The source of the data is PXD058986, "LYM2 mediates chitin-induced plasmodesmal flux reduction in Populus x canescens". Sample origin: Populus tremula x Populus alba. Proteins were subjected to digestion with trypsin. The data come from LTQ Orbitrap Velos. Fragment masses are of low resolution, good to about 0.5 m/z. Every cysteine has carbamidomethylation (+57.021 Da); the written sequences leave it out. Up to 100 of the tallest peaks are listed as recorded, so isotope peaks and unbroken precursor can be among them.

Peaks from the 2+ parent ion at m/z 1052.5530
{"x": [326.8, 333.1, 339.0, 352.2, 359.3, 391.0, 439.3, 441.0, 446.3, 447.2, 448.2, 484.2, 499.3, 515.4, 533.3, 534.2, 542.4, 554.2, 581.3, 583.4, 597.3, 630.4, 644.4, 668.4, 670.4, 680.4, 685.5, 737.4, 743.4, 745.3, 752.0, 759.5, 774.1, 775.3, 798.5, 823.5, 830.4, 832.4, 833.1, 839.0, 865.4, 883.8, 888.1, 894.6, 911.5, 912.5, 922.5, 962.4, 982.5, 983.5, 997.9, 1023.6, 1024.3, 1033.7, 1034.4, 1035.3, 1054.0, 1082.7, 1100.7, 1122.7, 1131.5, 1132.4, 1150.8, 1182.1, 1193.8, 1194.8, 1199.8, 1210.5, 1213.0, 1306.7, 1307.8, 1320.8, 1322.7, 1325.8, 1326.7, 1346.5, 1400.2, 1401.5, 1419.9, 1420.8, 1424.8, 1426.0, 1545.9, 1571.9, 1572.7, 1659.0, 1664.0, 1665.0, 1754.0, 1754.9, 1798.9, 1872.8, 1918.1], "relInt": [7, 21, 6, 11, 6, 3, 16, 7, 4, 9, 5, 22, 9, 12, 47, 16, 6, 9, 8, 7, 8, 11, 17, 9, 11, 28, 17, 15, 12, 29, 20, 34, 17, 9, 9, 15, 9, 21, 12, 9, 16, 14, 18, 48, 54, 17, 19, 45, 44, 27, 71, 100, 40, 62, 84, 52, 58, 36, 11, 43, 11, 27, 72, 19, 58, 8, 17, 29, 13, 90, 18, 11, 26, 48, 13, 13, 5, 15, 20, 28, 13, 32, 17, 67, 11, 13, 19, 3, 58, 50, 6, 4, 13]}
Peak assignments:
  333.1 y(3) +TGR
  446.3 y(4) +I
  533.3 y(5) +S
  680.4 y(6) +F
  894.6 y(8) +DV
  1023.6 y(9) +E
  1122.7 y(10) +V
  1193.8 y(11) +A
  597.3 y(11)^2+
  1306.7 y(12) +L
  1419.9 y(13) +L
  1664.0 y(15) +PF
  685.5 b(6)
  798.5 b(7) +L
  911.5 b(8) +L
  982.5 b(9) +A
  1325.8 b(12) +VED
  1424.8 b(13) +V
  1571.9 b(14) +F
  1659.0 b(15) +S
  1872.8 b(17) +IT
  515.4 y(5)-18
  668.4 b(6)-17
  1754.0 b(16)-18
  534.2 y(5) isotope
  912.5 b(8) isotope
  983.5 b(9) isotope
  1194.8 y(11) isotope
  1307.8 y(12) isotope
  1326.7 b(12) isotope
  1572.7 b(14) isotope
  1665.0 y(15) isotope
  1754.9 b(16)-18 isotope
ID: (-17.03)-QTDLPFLLAVEDVFSITGR
Confidence in the match: 0.99
Also possible: none in contention
Modified residues: cyclisation to pyroglutamate on the N-terminus
Precursor mass error: +1.2 ppm
Backbone bonds with an ion: 13 of 18
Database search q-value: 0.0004
Observed mass: 2103.091 Da